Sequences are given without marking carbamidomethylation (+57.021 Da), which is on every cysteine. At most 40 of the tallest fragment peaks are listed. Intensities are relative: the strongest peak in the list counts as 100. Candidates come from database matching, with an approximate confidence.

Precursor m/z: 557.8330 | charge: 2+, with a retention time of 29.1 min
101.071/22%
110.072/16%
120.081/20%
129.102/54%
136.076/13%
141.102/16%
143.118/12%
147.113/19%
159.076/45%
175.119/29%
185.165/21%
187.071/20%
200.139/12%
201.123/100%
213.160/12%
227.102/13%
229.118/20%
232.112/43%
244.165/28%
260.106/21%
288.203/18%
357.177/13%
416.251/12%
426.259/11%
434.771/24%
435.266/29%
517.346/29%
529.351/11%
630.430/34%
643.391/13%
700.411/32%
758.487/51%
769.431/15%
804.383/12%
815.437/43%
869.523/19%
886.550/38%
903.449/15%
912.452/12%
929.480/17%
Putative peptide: DIQQLTLRK
Chance of being right: 99%
PTMs: none
Formula: C48H87N15O15
Monoisotopic mass: 1113.6506 Da
Error: +0.8 ppm
Cleavages seen: 5 of 8
Protein: Fatty acid synthase (FASN, F7DDN1)
Protein positions: 2261-2269
Protein's organism: Equus caballus
Measured neutral mass: 1113.651 Da
Residues the ladder does not order: D1-I2, T6-R8
Fragment ions: 147.113: y1, 517.346: y4, 630.430: y5, 758.487: y6, 886.550: y7, 229.118: b2, 357.177: b3, 129.102: y1-H2O, 869.523: y7-NH3, 434.771: y7-H2O++, 435.266: y7-NH3++, 201.123: a2, 101.071: immonium Q

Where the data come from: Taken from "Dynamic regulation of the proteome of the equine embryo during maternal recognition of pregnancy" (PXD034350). The sample was prepared from Equus caballus. For digestion, trypsin was used. Instrument = Q Exactive HF; fragmentation = HCD.